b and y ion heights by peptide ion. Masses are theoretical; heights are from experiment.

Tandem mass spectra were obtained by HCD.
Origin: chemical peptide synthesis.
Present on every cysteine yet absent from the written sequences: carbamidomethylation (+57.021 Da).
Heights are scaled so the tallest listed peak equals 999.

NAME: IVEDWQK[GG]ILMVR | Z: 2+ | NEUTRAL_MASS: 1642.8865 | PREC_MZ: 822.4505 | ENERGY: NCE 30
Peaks
[175.119,679] "y_1"
[213.160,999] "b_2"
[274.187,470] "y_2"
[342.202,110] "b_3"
[405.228,929] "y_3"
[457.229,370] "b_4"
[518.312,929] "y_4"
[631.396,709] "y_5"
[643.309,100] "b_5"
[651.853,100] "y_9^2"
[716.374,110] "y_10^2"
[873.534,639] "y_6"
[1001.592,689] "y_7"
[1013.505,110] "b_7"
[1187.672,180] "y_8"
[1302.699,240] "y_9"
[1431.741,140] "y_10"
END

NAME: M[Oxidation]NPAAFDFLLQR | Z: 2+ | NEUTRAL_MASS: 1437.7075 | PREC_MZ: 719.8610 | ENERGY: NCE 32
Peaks
[175.119,180] "y_1"
[262.086,659] "b_2"
[303.178,130] "y_2"
[359.138,120] "b_3"
[416.262,160] "y_3"
[430.175,160] "b_4"
[501.213,60] "b_5"
[529.346,100] "y_4"
[589.322,310] "y_10^2"
[648.281,40] "b_6"
[676.414,470] "y_5"
[791.441,340] "y_6"
[938.509,599] "y_7"
[1009.547,549] "y_8"
[1080.584,360] "y_9"
[1177.636,999] "y_10"
[1291.679,40] "y_11"
END

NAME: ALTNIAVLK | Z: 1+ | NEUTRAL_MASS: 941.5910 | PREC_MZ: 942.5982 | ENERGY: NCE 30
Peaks
[147.113,210] "y_1"
[185.128,250] "b_2"
[260.197,260] "y_2"
[286.176,90] "b_3"
[359.265,400] "y_3"
[400.219,839] "b_4"
[430.302,789] "y_4"
[513.303,809] "b_5"
[543.386,220] "y_5"
[584.340,999] "b_6"
[683.409,899] "b_7"
[758.477,240] "y_7"
END

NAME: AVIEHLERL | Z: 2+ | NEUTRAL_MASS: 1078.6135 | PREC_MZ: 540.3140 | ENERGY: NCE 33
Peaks
[132.102,70] "y_1"
[171.113,370] "b_2"
[284.197,150] "b_3"
[288.203,70] "y_2"
[334.198,500] "y_5^2"
[398.719,280] "y_6^2"
[413.239,20] "b_4"
[417.246,260] "y_3"
[455.261,529] "y_7^2"
[474.767,60] "b_8^2"
[504.795,170] "y_8^2"
[530.330,360] "y_4"
[550.298,70] "b_5"
[663.382,20] "b_6"
[667.389,809] "y_5"
[796.431,999] "y_6"
[909.515,769] "y_7"
END

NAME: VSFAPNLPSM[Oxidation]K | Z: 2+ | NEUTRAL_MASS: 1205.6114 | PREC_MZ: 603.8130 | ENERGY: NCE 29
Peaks
[147.113,40] "y_1"
[187.108,140] "b_2"
[294.148,20] "y_2"
[334.176,190] "b_3"
[381.180,20] "y_3"
[401.710,509] "y_7^2"
[405.213,100] "b_4"
[437.229,80] "y_8^2"
[478.233,450] "y_4"
[510.763,20] "y_9^2"
[591.317,80] "y_5"
[705.360,70] "y_6"
[729.393,20] "b_7"
[802.413,999] "y_7"
[873.450,230] "y_8"
[1020.518,150] "y_9"
[1107.550,80] "y_10"
END

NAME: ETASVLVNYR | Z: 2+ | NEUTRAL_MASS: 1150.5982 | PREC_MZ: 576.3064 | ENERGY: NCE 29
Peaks
[175.119,40] "y_1"
[231.098,80] "b_2"
[302.135,40] "b_3"
[332.692,10] "y_5^2"
[338.182,60] "y_2"
[389.167,30] "b_4"
[452.225,400] "y_3"
[488.235,10] "b_5"
[551.294,490] "y_4"
[664.378,999] "y_5"
[763.446,310] "y_6"
[850.478,370] "y_7"
[921.515,350] "y_8"
[1022.563,20] "y_9"
END

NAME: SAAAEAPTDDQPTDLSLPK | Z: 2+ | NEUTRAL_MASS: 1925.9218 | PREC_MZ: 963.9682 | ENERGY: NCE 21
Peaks
[230.114,70] "b_3"
[244.166,320] "y_2"
[301.151,100] "b_4"
[357.250,80] "y_3"
[430.193,220] "b_5"
[444.282,100] "y_4"
[501.230,569] "b_6"
[557.366,50] "y_5"
[598.283,20] "b_7"
[672.393,20] "y_6"
[699.331,20] "b_8"
[713.857,220] "y_13^2"
[749.375,260] "y_14^2"
[813.896,60] "y_15^2"
[849.415,90] "y_16^2"
[870.493,180] "y_8"
[884.934,80] "y_17^2"
[929.385,30] "b_10"
[998.552,50] "y_9"
[1057.443,80] "b_11"
[1113.579,50] "y_10"
[1228.606,40] "y_11"
[1329.653,30] "y_12"
[1370.571,20] "b_14"
[1426.706,999] "y_13"
[1483.655,40] "b_15"
[1497.743,230] "y_14"
[1570.687,30] "b_16"
[1626.786,50] "y_15"
[1683.771,100] "b_17"
END

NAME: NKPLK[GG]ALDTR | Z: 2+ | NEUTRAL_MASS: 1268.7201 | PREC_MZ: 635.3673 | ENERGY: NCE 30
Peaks
[175.119,30] "y_1"
[243.145,130] "b_2"
[276.167,400] "y_2"
[391.194,10] "y_3"
[453.282,40] "b_4"
[504.278,10] "y_4"
[514.298,480] "y_8^2"
[575.315,70] "y_5"
[578.346,90] "y_9^2"
[695.420,30] "b_5"
[817.453,50] "y_6"
[930.537,40] "y_7"
[994.568,160] "b_8"
[1027.589,999] "y_8"
END

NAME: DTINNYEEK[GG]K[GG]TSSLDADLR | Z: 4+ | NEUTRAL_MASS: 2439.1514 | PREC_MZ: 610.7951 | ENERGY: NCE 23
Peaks
[217.082,110] "b_2"
[288.203,70] "y_2"
[295.151,20] "y_5^2"
[330.166,10] "b_3"
[351.693,10] "y_6^2"
[403.230,40] "y_3"
[474.267,60] "y_4"
[558.252,20] "b_5"
[589.294,150] "y_5"
[610.318,999] "y_10^2"
[628.310,30] "y_14^3"
[666.324,30] "y_15^3"
[702.378,30] "y_6"
[704.338,230] "y_16^3"
[731.386,20] "y_11^2"
[742.033,330] "y_17^3"
[789.410,30] "y_7"
[795.908,30] "y_12^2"
[860.429,30] "y_13^2"
[876.442,40] "y_8"
[941.961,40] "y_14^2"
[977.490,20] "y_9"
[998.982,30] "y_15^2"
END